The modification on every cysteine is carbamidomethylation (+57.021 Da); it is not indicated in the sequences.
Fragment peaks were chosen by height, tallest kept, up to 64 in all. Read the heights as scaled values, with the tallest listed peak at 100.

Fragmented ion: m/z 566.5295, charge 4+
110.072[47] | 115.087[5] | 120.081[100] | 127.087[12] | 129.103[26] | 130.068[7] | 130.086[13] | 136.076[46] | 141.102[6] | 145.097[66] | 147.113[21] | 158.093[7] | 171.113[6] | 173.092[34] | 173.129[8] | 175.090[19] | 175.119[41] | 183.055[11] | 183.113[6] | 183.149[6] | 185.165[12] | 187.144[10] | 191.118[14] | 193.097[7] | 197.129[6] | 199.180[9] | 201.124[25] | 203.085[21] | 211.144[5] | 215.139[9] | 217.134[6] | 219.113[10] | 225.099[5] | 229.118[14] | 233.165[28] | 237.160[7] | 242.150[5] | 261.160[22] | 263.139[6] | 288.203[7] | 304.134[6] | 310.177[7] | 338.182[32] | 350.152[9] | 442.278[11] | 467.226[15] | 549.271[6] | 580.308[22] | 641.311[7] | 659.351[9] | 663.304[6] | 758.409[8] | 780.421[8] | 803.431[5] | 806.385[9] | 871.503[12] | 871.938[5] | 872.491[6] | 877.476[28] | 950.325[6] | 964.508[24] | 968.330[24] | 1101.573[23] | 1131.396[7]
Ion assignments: 175.119 y1; 338.182 y2; 467.226 y3; 580.308 y4; 780.421 y6; 877.476 y7; 964.508 y8; 1101.573 y9; 173.092 b2; 304.134 b3; 158.093 y1-NH3; 806.385 y13-NH3++; 145.097 a2; 173.129 internal SI-CO; 175.090 internal AM-CO; 183.113 internal SI-H2O; 191.118 internal AF-CO; 201.124 internal SI; 203.085 internal AM; 219.113 internal AF; 225.099 internal HS; 233.165 internal FL-CO; 242.150 internal LQ; 261.160 internal FL; 350.152 internal MAF; 110.072 imm. H; 120.081 imm. F; 136.076 imm. Y
Suggested sequence: TAMAFLQDFHHSPSILEYR - high
PTMs: none | Theoretical neutral mass: 2262.0892 Da | Share of listed intensity explained: 67% | Measured neutral mass: 2262.089 Da | Stretches of unproven order: T1-A2, A4-H10, S14-I15

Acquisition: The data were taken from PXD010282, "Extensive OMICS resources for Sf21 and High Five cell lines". Organisms in this study: Spodoptera frugiperda and Trichoplusia ni. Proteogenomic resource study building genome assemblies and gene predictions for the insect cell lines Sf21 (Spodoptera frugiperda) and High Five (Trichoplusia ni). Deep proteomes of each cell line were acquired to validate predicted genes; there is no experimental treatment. Experimental condition: strain: Sf21; material: cells; extract: tryptic peptides, high pH reversed-phase prefractionated; method: MaxQuant Andromeda peak list, HCD FTMS. Peptides were generated by digestion with trypsin. These are deconvoluted peaks, so an ion of higher charge, the precursor included, can appear at its 1+ m/z.